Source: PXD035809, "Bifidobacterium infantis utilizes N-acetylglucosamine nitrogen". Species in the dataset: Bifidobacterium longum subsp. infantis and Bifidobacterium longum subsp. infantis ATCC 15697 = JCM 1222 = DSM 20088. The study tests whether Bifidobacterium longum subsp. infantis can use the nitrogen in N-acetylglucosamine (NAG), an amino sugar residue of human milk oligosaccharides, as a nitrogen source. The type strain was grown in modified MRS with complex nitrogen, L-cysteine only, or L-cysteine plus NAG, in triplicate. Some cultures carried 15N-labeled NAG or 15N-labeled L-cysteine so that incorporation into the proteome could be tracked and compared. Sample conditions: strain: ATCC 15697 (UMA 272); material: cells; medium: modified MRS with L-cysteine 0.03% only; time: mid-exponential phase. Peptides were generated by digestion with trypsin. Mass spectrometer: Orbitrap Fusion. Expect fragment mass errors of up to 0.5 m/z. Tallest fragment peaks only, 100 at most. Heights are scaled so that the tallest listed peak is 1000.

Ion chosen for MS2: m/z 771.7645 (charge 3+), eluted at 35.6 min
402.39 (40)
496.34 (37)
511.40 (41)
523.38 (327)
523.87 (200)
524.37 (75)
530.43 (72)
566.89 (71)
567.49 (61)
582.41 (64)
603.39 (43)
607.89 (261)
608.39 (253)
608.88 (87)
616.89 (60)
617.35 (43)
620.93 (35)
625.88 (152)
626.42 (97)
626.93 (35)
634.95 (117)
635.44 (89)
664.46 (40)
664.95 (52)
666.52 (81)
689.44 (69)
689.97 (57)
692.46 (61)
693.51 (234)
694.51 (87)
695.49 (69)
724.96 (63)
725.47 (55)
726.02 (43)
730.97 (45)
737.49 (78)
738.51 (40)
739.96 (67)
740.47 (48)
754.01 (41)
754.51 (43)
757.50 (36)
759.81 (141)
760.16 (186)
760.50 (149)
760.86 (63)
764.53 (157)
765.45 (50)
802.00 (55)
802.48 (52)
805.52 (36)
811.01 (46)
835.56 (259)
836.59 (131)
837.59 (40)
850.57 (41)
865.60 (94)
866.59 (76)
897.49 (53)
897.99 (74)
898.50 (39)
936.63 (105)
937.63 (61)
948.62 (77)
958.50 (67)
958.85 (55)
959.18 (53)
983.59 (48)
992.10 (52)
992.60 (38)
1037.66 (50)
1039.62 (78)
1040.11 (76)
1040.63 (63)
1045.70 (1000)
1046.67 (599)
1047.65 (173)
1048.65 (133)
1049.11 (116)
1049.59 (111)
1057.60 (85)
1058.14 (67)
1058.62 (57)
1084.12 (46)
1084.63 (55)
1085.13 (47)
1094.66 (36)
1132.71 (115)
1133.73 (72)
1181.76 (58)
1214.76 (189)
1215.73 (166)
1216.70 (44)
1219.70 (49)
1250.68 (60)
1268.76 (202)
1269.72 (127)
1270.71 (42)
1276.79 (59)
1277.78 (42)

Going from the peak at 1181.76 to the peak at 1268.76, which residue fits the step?
A residue mass of 87.03, that of serine (S), matches the observed gap of 87.00.

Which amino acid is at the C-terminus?
Lysine (K).

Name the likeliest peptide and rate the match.
#1 AKPDAVLGLATGSSPLAAYQALAK	0.99

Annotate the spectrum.
402.39 y4; 530.43 y5; 693.51 y6; 764.53 y7; 835.56 y8; 948.62 y9; 1045.70 y10; 523.38 y10^2; 1132.71 y11; 1219.70 y12; 1276.79 y13; 689.44 y14^2; 724.96 y15^2; 1057.60 y22^2; 582.41 b6; 865.60 b9; 936.63 b10; 1037.66 b11; 1094.66 b12; 1181.76 b13; 1268.76 b14; 634.95 b14^2; 739.96 b16^2; 811.01 b18^2; 992.10 b21^2; 1084.12 b23^2; 625.88 b14-H2O^2; 694.51 y6 iso1; 765.45 y7 iso1; 836.59 y8 iso1; 937.63 b10 iso1; 1046.67 y10 iso1; 1133.73 y11 iso1; 1269.72 b14 iso1; 1277.78 y13 iso1

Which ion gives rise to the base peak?
The annotation at m/z 1045.70 is y10, which stands for the last 10 residues (PLAAYQALAK), charge 1+.